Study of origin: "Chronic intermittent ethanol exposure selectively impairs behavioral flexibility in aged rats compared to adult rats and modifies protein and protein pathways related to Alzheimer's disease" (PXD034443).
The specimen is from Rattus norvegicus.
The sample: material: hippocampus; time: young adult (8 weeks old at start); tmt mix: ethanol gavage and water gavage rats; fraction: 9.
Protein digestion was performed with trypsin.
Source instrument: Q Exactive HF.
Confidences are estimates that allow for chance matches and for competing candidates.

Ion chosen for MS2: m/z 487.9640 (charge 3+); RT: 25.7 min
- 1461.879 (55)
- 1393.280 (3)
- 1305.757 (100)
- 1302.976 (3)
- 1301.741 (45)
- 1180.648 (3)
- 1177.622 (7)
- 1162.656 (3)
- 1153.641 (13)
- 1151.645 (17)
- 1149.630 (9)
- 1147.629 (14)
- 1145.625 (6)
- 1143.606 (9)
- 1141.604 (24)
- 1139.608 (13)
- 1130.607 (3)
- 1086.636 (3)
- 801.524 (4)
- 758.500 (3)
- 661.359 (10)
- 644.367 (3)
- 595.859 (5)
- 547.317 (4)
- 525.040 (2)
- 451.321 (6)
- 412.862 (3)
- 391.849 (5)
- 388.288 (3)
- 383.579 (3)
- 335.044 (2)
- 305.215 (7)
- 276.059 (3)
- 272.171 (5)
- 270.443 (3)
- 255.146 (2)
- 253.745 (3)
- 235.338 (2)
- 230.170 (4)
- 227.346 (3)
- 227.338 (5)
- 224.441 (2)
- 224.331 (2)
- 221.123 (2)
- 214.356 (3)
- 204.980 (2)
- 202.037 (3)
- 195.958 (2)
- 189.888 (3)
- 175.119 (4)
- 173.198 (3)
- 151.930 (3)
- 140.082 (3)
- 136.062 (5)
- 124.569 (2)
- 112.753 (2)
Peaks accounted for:
ion	m/z
y1	175.119
y2-17	255.146
y2	272.171
whole tag	305.215
b3	547.317
b6^2+	595.859
b4	661.359
y4	801.524
y7	1086.636
prec	1461.879
Hits:
1. [TMTpro]-ANGNPK[TMTpro]PR (prob. 0.90)
Modifications: a TMTpro tag on the N-terminus and a TMTpro tag on K6 | Molecular formula: C51[13C]14H110N16[15N]4O17 | Monoisotopic mass: 1460.8709 Da | Share of listed intensity explained: 21% | Neutral mass: 1460.870 Da